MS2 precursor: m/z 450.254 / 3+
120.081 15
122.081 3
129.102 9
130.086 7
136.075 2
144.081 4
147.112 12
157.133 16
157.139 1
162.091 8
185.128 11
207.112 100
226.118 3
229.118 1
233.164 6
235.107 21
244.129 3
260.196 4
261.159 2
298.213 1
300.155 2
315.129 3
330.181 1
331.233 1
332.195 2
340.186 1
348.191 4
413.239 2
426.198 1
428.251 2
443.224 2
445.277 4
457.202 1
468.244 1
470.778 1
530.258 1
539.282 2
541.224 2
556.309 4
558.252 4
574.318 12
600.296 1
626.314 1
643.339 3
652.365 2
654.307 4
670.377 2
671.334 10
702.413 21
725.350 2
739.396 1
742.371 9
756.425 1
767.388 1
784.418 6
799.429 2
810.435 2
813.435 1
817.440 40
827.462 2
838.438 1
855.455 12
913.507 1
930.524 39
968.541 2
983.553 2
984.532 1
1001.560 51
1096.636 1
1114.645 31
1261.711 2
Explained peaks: immonium F (120.081), y1-H2O (129.102), y1-NH3 (130.086), y1 (147.112), int LA-CO (157.133), int LA (185.128), a2 (207.112), int LD (229.118), int FL-CO (233.164), b2 (235.107), int DK (244.129), y2 (260.196), int FL (261.159), int LAL (298.213), int ALD (300.155), int ENA (315.129), b3-H2O (330.181), y3 (331.233), int FLA (332.195), b3 (348.191), int LALD (413.239), y4-NH3 (428.251), int KENA (443.224), y4 (445.277), y5-H2O (556.309), y5 (574.318), y6 (702.413), y7-H2O (799.429), y7 (817.440), y8 (930.524), y9-H2O (983.553), y9-NH3 (984.532), y9 (1001.560), y10-H2O (1096.636), y10 (1114.645), y11 (1261.711)
Plausible peptides:
#1 SFLALDKENAIK	99%
Calculated monoisotopic mass: 1347.7398 Da
Bond coverage: 11 of 11
Measured neutral mass: 1347.740 Da

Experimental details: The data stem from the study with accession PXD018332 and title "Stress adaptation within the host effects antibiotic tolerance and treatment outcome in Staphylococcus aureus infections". The biological material was derived from Staphylococcus aureus. Conditions of this sample: extract: insoluble protein fraction, trypsin digest. Cleaved with trypsin. MS instrument: Q Exactive.